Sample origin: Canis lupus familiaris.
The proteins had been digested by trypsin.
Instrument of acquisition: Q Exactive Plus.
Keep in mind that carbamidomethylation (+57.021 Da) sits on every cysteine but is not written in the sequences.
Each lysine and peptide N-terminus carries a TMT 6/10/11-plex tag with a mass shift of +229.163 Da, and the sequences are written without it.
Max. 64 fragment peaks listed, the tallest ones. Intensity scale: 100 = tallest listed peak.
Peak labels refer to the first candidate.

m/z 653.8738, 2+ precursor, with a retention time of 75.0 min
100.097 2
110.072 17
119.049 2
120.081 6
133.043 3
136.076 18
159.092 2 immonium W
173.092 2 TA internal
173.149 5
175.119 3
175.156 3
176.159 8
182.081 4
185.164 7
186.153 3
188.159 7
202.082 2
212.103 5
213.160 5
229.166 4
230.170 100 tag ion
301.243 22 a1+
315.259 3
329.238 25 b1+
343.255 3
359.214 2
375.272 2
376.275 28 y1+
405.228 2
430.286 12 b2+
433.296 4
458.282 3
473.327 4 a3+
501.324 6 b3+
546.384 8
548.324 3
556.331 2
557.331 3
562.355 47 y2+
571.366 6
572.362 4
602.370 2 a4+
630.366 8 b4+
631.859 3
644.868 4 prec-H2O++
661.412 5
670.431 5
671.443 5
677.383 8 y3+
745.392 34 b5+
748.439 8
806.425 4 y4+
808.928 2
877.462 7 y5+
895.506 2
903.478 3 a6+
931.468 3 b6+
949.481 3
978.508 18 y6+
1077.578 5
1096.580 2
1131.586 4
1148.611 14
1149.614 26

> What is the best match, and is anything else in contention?
VTAEDWK
Reliability: high, 99%
Lower-ranked matches: none